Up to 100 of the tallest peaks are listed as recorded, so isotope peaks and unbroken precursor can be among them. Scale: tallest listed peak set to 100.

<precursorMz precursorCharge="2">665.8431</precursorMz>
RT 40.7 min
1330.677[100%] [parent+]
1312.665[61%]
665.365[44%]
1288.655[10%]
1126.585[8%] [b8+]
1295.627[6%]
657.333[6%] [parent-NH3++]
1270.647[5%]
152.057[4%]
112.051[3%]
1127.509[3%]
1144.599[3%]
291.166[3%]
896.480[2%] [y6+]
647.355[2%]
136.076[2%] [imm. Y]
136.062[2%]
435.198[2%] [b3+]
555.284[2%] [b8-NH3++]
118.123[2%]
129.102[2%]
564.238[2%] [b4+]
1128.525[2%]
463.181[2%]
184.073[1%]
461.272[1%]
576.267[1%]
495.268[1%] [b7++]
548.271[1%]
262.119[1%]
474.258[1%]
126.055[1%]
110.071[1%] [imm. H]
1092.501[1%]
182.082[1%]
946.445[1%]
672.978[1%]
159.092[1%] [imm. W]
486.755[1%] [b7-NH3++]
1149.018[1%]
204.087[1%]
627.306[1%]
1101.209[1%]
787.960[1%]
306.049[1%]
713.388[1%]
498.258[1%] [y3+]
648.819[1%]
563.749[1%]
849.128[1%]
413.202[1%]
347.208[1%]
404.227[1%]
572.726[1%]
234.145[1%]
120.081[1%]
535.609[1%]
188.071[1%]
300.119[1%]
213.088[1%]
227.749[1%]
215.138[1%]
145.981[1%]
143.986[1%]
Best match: RYDEIRRHW (90%)
Chemical formula: C59H87N21O15
Precursor error: +1.9 ppm
Protein: Large ribosomal subunit protein eL8 (RPL7A, P62424)
Position in protein: 229-237
Species: Homo sapiens
Neutral mass: 1329.672 Da
Stretches of unproven order: R1-D3, I5-R6

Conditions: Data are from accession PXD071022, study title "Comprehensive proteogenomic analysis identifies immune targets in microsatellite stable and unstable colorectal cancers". The sample comes from Homo sapiens. The sample: material: primary tumor tissue (sigmoid colon); clinical group: colon adenocarcinoma; extract: HLA class I peptides (W6/32 immunoprecipitation). Data were acquired on peptides that had not been treated with a protease. Instrument | Orbitrap Ascend.